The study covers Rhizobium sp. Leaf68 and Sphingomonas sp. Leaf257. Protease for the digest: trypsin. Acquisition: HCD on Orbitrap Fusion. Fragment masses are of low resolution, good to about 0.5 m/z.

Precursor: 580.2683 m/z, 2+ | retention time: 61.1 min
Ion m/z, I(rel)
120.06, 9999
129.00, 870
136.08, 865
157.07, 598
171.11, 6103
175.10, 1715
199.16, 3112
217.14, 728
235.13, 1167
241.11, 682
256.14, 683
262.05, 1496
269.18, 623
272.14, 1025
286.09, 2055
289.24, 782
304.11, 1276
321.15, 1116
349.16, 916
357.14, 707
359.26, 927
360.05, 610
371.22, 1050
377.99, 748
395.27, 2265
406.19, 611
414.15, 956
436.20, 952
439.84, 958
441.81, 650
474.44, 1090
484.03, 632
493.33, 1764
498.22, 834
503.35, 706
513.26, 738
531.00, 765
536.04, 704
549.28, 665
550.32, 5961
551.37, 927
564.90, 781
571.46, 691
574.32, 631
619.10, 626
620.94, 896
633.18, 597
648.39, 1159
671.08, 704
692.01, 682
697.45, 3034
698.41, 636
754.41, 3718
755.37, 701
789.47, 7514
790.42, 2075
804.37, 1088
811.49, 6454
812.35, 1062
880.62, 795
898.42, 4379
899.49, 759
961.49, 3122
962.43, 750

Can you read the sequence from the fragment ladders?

From precursor m/z 580.2683 and charge 2+, the neutral mass comes to 1158.522 Da.

Starting from water plus a proton (19.018), the y series reads from the C-terminus:
y1 175.10: +156.08 = R
y? 289.24: +114.14 = a mass that would fit N, or G + G
y? 436.20: +146.96 = F
y? 493.33: +57.13 = G
y? 550.32: +56.99 = G
y? 697.45: +147.13 = F
y? 754.41: +56.96 = G
y? 811.49: +57.08 = G
y? 898.42: +86.93 = S
From the final y ion to the full peptide (MH+): 261.11 = maybe C(+57.02) + T, or F + N, or M(+15.99) + N; order not shown

b ladder (N-terminus first), start = proton (1.007):
b? 262.05: +261.04 = maybe C(+57.02) + T, or F + N, or M(+15.99) + N; order not shown
b? 349.16: +87.11 = S
b? 406.19: +57.03 = G

Combined: <261.04>SGGFGGF<114.14>R. These steps give only the mass of each gap.

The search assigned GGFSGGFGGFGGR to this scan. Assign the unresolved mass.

The gap of 261.04 is GGF, calculated 261.111.
The gap of 114.14 is GG, calculated 114.043.
The whole peptide comes to 1158.521 Da, against 1158.522 measured.

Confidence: 99%
Fragment assignments: {"120.06": "imm F", "157.07": "y1-H2O", "175.10": "y1", "262.05": "b3", "272.14": "y3-NH3", "289.24": "y3", "321.15": "a4", "349.16": "b4", "406.19": "b5", "436.20": "y4", "493.33": "y5", "550.32": "y6", "551.37": "y6+i", "571.46": "p-H2O²⁺", "697.45": "y7", "698.41": "y7+i", "754.41": "y8", "755.37": "y8+i", "811.49": "y9", "812.35": "y9+i", "898.42": "y10", "899.49": "y10+i"}